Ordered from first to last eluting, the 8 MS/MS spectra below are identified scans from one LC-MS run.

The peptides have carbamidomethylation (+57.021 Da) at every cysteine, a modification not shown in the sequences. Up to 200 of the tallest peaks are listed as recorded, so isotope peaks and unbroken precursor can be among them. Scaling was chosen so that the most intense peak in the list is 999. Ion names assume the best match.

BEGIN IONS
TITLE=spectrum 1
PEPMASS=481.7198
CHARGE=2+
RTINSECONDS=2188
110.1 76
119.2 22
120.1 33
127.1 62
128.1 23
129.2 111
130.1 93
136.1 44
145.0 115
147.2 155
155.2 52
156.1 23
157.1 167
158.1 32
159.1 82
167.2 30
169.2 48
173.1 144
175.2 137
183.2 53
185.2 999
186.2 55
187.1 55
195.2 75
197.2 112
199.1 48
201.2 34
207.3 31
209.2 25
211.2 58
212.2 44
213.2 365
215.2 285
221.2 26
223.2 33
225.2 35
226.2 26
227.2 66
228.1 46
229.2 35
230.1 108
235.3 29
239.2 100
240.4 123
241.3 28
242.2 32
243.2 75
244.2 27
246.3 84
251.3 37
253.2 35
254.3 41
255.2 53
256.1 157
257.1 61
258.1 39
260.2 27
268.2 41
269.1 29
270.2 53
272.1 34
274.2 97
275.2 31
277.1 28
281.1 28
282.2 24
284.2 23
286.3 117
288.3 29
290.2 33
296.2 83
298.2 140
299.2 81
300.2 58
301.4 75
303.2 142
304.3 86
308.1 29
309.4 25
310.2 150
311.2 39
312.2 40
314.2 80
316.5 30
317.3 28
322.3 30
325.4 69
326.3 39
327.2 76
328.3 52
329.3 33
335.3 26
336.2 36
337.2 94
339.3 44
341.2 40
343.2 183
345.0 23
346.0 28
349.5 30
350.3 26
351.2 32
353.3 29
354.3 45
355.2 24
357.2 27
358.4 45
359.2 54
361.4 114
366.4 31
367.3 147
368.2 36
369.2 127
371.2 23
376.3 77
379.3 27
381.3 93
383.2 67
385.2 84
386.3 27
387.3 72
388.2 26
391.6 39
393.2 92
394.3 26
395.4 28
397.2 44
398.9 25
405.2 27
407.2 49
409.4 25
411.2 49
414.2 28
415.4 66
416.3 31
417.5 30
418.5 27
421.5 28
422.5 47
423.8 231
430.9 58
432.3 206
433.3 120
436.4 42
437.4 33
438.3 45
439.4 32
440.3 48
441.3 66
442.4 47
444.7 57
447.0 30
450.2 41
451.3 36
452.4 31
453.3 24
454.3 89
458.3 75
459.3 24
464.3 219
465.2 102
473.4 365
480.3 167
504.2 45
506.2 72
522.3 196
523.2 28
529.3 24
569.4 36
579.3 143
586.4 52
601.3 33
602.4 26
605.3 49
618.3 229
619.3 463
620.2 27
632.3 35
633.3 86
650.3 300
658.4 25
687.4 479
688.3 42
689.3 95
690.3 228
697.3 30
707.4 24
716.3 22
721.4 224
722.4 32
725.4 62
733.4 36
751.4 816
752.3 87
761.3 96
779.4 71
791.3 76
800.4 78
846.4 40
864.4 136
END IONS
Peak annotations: 618.3 (y4) | 432.3 (y3) | 157.1 (y1-H2O) | 256.1 (b3-H2O) | 173.1 (b2) | 303.2 (y2) | 175.2 (y1) | 145.0 (a2) | 274.2 (b3) | 689.3 (y5) | 246.3 (a3) | 159.1 (imm. W)
Candidates:
- GDTAWEQR, 0.90
Mods: none
Elemental formula: C40H59N13O15
Intensity explained: 10%
From protein: Uncharacterized protein (SPN3US_0039, G5DED2)
Location: 257-264

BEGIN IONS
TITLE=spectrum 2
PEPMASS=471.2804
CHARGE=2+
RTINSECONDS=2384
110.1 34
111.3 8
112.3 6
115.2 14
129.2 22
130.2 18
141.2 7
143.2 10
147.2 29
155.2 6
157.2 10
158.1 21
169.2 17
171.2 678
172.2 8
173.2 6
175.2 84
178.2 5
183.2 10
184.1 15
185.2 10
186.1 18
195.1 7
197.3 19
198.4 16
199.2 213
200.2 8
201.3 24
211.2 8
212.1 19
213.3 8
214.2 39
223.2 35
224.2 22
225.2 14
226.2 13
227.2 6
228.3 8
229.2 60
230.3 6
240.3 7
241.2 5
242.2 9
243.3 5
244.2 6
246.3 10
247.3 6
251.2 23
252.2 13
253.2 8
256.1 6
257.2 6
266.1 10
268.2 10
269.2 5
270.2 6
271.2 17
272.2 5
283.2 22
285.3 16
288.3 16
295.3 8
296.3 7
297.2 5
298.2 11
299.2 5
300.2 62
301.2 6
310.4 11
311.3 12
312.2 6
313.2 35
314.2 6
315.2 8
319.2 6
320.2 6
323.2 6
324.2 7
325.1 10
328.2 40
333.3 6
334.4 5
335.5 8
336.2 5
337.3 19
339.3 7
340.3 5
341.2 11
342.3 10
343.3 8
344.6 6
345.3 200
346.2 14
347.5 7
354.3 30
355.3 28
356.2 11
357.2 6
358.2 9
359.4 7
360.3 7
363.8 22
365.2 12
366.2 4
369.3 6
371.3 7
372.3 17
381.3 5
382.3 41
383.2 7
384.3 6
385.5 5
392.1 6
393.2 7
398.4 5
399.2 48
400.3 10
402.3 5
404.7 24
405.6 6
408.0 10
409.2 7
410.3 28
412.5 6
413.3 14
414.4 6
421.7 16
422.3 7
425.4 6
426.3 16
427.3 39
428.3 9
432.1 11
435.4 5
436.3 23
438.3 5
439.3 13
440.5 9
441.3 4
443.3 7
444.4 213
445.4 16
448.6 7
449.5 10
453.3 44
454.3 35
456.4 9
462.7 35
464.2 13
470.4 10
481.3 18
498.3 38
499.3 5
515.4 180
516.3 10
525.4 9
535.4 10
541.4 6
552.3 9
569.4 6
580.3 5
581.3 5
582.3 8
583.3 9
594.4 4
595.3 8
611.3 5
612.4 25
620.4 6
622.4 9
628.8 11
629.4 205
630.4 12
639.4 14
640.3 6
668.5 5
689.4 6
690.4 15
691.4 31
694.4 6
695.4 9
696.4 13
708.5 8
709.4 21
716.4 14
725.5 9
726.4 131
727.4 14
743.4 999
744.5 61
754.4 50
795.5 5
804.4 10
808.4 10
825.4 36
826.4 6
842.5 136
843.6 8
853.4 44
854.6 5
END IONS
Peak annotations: 743.4 (y7) | 171.2 (a2) | 444.4 (y4) | 199.2 (b2) | 629.4 (y6) | 345.3 (y3) | 515.4 (y5) | 842.5 (y8) | 726.4 (y7-NH3) | 175.2 (y1) | 744.5 (y7 iso1) | 399.2 (a4) | 328.2 (y3-NH3) | 825.4 (y8-NH3) | 313.2 (b3) | 410.3 (b4-NH3) | 612.4 (y6-NH3) | 158.1 (y1-NH3) | 445.4 (y4 iso1) | 727.4 (y7-NH3 iso1) | 630.4 (y6 iso1) | 516.3 (y5 iso1) | 843.6 (y8 iso1) | 826.4 (y8-NH3 iso1)
Candidates:
- VVNNAVGIR, 0.99
Mods: none
Elemental formula: C40H72N14O12
Intensity explained: 61%
From protein: Putative virion structural protein 2 (SPN3US_0048, G5DEE1)
Location: 371-379

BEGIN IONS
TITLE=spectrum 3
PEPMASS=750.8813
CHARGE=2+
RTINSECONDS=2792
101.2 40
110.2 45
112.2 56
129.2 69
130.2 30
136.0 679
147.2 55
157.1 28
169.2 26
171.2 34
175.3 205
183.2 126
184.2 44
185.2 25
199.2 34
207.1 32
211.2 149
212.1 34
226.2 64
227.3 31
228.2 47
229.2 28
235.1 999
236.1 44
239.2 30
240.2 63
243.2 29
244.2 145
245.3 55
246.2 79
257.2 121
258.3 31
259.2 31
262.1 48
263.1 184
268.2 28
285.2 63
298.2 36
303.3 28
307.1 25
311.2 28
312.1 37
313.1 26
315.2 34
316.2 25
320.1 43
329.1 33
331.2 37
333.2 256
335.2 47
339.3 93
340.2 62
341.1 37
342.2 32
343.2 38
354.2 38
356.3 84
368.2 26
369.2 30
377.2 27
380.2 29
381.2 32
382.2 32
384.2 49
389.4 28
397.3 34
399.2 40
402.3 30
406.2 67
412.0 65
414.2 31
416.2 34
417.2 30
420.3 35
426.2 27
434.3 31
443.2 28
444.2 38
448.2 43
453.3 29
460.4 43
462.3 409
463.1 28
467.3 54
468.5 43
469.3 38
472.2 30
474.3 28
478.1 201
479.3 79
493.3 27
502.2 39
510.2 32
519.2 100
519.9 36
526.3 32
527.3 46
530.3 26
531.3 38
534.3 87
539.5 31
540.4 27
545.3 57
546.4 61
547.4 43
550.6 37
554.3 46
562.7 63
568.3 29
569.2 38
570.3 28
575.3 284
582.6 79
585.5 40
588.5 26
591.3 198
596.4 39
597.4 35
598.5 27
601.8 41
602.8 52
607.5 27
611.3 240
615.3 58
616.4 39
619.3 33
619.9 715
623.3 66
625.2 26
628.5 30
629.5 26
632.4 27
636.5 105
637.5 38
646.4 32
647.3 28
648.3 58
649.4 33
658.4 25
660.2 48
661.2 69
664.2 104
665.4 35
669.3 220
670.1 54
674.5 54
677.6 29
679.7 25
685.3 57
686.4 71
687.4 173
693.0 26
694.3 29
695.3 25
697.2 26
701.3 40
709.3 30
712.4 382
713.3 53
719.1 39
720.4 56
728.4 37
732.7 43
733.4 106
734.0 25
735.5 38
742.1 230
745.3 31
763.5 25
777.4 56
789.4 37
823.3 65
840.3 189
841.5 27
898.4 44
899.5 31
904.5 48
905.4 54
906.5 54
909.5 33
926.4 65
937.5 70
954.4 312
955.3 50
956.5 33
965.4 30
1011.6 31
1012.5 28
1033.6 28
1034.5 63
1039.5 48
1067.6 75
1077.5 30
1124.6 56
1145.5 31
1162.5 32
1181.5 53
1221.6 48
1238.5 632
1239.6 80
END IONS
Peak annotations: 235.1 (a2) | 619.9 (y12++) | 1238.5 (y12) | 462.3 (y4) | 712.4 (y6) | 954.4 (y8) | 575.3 (y5) | 333.2 (y3) | 742.1 (prec-H2O++) | 669.3 (y13++) | 175.3 (y1) | 591.3 (y11++) | 840.3 (y7) | 263.1 (b2) | 534.3 (y9++) | 1239.6 (y12 iso1) | 246.2 (y2) | 1067.6 (y9) | 406.2 (a5) | 926.4 (b9) | 1124.6 (y10) | 713.3 (y6 iso1) | 955.3 (y8 iso1) | 1039.5 (b10) | 320.1 (b3) | 789.4 (b8) | 416.2 (b5-H2O) | 909.5 (b9-NH3) | 434.3 (b5) | 463.1 (y4 iso1) | 841.5 (y7 iso1) | 377.2 (b4)
Candidates:
- YVGGGLNQHIESAR, 0.99
Mods: none
Elemental formula: C64H101N21O21
Intensity explained: 42%

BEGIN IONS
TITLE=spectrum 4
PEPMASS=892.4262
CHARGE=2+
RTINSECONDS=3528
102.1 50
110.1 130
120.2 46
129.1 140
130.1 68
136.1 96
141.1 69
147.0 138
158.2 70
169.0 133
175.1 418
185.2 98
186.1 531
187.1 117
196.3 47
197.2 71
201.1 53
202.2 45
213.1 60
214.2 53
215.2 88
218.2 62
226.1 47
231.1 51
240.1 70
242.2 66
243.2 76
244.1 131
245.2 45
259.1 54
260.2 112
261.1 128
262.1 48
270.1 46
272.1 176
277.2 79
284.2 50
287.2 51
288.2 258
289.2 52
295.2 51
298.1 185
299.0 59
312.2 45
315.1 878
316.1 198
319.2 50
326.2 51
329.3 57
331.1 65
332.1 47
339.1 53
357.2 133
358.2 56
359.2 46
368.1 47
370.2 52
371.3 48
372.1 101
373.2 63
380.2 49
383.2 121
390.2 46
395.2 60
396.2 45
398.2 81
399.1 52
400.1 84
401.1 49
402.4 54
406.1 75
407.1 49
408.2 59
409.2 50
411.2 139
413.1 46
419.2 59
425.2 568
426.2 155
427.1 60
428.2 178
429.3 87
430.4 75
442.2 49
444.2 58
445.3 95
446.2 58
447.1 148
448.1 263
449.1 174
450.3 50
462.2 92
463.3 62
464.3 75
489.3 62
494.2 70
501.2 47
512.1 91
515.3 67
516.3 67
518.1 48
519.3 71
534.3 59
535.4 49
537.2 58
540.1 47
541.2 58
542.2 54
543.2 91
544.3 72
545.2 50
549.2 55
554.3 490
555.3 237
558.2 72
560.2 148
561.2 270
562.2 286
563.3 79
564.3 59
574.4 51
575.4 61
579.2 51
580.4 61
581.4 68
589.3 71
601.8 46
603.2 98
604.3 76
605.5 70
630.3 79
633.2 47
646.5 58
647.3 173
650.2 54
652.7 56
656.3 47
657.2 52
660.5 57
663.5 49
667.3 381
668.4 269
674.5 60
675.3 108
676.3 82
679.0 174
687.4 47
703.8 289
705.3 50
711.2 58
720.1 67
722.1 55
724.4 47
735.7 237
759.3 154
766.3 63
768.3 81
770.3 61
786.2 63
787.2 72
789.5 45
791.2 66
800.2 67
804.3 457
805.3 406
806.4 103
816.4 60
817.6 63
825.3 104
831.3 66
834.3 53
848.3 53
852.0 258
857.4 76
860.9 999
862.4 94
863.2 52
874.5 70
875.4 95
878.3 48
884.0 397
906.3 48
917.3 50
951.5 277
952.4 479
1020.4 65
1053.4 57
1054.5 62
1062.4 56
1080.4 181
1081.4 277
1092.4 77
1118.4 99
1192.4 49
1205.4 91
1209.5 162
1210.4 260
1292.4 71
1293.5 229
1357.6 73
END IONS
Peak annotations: 315.1 (b3) | 425.2 (y3) | 186.1 (b2) | 554.3 (y4) | 952.4 (a8) | 804.3 (y6) | 175.1 (y1) | 667.3 (y5) | 951.5 (y7) | 288.2 (y2) | 555.3 (y4 iso1) | 298.1 (b3-NH3) | 1080.4 (y8) | 428.2 (b4) | 679.0 (y10++) | 1209.5 (y9) | 426.2 (y3 iso1) | 411.2 (b4-NH3) | 169.0 (b2-NH3) | 110.1 (imm. H) | 400.1 (a4) | 558.2 (b5-NH3) | 408.2 (y3-NH3) | 537.2 (y4-NH3) | 287.2 (a3) | 270.1 (y2-H2O)
Candidates:
- ANELM(ox)EEFHIEHLR, 0.99
Mods: oxidation on M5
Elemental formula: C77H118N22O25S
Intensity explained: 30%

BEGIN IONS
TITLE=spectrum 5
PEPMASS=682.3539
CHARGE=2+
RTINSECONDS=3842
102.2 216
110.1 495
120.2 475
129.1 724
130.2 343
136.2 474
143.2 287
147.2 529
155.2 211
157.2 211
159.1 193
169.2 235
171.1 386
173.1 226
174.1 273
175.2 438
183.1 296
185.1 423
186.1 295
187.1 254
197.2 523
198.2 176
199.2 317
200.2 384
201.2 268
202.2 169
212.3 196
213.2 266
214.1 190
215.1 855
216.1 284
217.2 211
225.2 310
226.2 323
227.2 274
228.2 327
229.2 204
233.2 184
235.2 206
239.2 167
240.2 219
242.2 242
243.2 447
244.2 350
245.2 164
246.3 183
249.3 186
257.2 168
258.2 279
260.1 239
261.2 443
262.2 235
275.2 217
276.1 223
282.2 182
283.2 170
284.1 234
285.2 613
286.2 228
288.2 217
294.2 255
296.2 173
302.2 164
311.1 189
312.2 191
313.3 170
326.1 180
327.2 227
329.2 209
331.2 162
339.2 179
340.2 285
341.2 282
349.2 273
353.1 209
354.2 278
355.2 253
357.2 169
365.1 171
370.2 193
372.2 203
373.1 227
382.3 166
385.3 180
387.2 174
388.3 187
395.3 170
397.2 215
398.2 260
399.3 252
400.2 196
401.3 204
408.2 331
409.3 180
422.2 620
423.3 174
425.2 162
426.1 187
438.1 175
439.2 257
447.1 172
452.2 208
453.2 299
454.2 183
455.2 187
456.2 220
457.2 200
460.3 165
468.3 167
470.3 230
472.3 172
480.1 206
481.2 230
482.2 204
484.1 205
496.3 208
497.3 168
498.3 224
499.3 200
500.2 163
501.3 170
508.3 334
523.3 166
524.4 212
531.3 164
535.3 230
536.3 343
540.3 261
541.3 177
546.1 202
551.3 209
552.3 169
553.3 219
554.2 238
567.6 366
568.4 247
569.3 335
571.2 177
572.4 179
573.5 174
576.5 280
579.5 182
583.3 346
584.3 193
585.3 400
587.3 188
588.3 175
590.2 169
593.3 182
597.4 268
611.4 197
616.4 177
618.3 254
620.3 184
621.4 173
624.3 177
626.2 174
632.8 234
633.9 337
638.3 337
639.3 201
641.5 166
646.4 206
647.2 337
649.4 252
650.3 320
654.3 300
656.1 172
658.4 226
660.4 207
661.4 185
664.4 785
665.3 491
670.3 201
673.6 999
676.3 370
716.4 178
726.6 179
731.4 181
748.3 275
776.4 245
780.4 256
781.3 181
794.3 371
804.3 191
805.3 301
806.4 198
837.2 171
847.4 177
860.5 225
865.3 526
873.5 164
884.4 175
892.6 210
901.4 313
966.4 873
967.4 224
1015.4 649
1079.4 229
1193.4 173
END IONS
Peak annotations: 673.6 (prec-H2O++) | 966.4 (y8) | 129.1 (y1-H2O) | 285.2 (b3) | 147.2 (y1) | 865.3 (y7) | 110.1 (imm. H) | 120.2 (imm. F) | 171.1 (b2) | 794.3 (y6) | 647.2 (y5) | 398.2 (b4) | 294.2 (y2) | 481.2 (b5-H2O) | 1079.4 (y9) | 967.4 (y8 iso1) | 370.2 (a4) | 257.2 (a3)
Candidates:
- VANLTAFTHDFK, 0.99
Mods: none
Elemental formula: C63H94N16O18
Intensity explained: 15%

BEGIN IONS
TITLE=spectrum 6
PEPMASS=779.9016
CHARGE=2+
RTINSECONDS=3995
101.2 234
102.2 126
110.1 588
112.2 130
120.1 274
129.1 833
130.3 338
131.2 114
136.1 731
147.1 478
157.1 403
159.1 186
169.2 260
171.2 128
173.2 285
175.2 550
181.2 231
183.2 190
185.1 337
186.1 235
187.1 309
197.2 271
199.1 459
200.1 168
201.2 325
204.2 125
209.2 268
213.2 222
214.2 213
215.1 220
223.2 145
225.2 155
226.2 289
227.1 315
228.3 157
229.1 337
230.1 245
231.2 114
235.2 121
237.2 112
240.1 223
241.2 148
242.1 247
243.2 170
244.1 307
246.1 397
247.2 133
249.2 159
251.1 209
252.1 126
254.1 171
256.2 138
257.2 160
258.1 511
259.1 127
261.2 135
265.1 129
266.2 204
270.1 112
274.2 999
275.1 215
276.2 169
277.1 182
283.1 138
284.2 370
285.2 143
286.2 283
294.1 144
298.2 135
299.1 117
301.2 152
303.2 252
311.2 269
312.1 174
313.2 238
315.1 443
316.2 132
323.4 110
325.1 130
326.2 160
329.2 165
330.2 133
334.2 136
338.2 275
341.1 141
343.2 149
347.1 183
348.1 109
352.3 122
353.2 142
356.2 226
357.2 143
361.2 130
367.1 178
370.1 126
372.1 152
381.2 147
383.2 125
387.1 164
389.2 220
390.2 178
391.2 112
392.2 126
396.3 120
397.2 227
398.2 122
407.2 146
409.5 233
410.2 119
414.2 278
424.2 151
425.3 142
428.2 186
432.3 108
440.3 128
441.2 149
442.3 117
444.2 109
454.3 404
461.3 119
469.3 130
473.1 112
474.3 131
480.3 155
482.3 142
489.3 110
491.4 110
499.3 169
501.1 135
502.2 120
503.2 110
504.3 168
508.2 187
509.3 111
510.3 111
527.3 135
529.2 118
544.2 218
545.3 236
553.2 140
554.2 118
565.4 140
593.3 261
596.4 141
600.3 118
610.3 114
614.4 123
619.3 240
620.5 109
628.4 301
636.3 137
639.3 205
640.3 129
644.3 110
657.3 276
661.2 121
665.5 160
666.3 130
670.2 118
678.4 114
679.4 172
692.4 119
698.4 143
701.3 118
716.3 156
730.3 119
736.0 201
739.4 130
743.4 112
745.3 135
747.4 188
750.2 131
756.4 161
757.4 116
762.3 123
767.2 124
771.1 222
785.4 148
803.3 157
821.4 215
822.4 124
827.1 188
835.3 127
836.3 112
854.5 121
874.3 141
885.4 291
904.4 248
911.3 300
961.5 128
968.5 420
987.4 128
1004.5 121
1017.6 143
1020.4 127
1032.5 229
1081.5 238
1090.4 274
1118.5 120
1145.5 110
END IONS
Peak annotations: 129.1 (a2) | 110.1 (imm. H) | 258.1 (a3) | 147.1 (y1) | 157.1 (b2) | 284.2 (y2) | 885.4 (y7 or b8-NH3) | 286.2 (b3) | 414.2 (b4) | 657.3 (y5 or b6-NH3) | 1032.5 (y8) | 397.2 (y3 or b4-NH3) | 771.1 (prec-H2O++) | 544.2 (y4) | 756.4 (y6) | 803.3 (b7) | 527.3 (b5) | 396.3 (b4-H2O) | 510.3 (b5-NH3) | 1145.5 (y9 or b10-NH3)
Candidates:
- VGEQLM(ox)EVLM(ox)LHK, 0.99
Mods: oxidation on M6 and oxidation on M10
Elemental formula: C67H115N17O21S2
Intensity explained: 15%

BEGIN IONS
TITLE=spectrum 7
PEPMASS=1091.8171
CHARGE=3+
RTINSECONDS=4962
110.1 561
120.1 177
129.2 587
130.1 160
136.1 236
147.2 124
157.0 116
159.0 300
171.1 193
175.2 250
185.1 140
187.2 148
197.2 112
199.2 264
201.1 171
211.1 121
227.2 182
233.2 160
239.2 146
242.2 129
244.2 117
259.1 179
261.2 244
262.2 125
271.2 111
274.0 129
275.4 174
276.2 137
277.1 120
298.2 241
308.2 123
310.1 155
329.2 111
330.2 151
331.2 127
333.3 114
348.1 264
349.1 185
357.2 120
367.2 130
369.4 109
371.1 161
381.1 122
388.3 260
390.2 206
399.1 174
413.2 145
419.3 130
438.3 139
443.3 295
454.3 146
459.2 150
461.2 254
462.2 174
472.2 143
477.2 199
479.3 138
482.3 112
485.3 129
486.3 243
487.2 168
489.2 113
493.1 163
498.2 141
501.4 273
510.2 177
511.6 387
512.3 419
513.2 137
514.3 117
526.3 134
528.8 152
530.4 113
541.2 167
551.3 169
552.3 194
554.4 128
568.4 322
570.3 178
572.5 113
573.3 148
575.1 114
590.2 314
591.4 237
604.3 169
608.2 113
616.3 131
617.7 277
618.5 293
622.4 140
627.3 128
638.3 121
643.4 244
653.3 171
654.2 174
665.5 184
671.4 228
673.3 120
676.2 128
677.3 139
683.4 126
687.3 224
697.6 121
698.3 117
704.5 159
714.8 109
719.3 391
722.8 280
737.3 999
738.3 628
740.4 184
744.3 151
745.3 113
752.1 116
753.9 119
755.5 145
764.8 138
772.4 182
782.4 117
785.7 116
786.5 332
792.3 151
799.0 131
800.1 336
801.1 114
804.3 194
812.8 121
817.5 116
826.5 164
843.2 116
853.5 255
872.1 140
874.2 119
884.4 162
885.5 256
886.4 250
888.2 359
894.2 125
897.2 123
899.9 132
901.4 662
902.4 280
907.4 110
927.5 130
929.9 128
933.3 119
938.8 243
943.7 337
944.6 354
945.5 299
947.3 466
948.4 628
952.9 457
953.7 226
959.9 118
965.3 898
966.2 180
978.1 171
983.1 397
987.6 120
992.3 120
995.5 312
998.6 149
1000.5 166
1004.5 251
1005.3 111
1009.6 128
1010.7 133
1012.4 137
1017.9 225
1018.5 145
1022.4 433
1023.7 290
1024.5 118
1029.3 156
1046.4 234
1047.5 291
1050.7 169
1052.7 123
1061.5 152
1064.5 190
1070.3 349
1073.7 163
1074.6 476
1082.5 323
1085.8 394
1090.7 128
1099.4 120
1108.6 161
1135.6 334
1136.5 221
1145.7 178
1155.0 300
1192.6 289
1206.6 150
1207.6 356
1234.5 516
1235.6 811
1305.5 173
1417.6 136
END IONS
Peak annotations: 965.3 (y8) | 110.1 (imm. H) | 952.9 (b15++) | 1022.4 (b8) | 1085.8 (prec-H2O+++) | 511.6 (b8++) | 1207.6 (b10) | 590.2 (y14+++) | 159.0 (imm. W) | 1155.0 (b18++) | 175.2 (y1) | 136.1 (imm. Y) | 804.3 (y13++) | 740.4 (y6) | 966.2 (y8 iso1) | 510.2 (y4) | 884.4 (y14++) | 792.3 (b6) | 1009.6 (b16++) | 907.4 (b7)
Candidates:
- FDFPERDDANWLCHTLYQPQTESM(ox)TR, 0.90
Mods: oxidation on M24
Elemental formula: C142H205N39O47S2
Intensity explained: 15%

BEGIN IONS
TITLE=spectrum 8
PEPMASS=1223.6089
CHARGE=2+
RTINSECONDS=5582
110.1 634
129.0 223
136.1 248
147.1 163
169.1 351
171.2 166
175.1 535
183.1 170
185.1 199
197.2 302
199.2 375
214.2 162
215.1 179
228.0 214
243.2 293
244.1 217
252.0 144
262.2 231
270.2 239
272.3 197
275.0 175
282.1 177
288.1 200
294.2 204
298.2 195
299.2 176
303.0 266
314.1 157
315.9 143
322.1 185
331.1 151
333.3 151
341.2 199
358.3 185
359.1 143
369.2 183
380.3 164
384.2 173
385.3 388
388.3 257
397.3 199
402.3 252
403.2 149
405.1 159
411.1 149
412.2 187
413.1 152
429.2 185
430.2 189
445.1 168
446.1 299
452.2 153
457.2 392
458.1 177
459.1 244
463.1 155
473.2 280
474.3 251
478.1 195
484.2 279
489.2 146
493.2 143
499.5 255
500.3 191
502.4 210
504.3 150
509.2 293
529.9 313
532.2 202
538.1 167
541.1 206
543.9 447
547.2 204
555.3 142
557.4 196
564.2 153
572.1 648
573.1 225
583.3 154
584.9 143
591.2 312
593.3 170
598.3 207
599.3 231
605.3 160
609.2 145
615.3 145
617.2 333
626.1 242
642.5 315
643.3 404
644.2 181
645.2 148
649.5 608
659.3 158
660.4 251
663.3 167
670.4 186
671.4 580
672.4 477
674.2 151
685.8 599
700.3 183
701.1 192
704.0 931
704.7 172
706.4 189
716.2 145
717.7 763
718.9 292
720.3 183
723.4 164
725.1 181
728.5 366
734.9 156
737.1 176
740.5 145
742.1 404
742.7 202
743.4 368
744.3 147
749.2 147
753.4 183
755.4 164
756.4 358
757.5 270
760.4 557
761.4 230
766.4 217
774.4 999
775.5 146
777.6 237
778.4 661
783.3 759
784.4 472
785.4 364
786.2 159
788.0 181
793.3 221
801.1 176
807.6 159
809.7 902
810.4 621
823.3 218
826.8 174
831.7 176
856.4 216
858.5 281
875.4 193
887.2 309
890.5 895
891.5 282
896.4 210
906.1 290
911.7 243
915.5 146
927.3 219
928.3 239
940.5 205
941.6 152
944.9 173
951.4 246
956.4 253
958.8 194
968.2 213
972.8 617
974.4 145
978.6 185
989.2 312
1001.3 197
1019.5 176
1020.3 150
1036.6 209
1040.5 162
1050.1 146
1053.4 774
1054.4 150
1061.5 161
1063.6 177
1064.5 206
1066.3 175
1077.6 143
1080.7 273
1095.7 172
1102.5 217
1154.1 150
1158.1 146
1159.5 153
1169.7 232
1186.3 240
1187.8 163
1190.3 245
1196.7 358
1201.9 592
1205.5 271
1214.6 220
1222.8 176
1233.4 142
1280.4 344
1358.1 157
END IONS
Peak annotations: 110.1 (imm. H) | 760.4 (y14++) | 175.1 (y1) | 743.4 (b6) | 591.2 (y5) | 243.2 (b2) | 509.2 (b4) | 136.1 (imm. Y) | 262.2 (y2) | 1102.5 (y10) | 856.4 (b7) | 215.1 (a2) | 380.3 (b3) | 504.3 (y4) | 744.3 (b6 iso1)
Candidates:
- ELHEYAIANSSEAEVVISEISR, 0.99
Mods: none
Elemental formula: C105H168N28O39
Intensity explained: 9%
From protein: Uncharacterized protein (SPN3US_0078, G5DEH1)
Location: 371-392

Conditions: The sample was taken from Salmonella phage SPN3US. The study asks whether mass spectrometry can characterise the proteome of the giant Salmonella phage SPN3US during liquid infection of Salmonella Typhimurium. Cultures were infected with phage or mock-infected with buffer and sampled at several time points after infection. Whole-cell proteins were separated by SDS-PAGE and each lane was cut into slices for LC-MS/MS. Sample details: material: cells; medium: M9CA medium with glucose. The proteins were cleaved with trypsin. The mass spectrometer used for acquisition was Orbitrap Fusion Lumos. Fragment masses are of low resolution, good to about 0.5 m/z.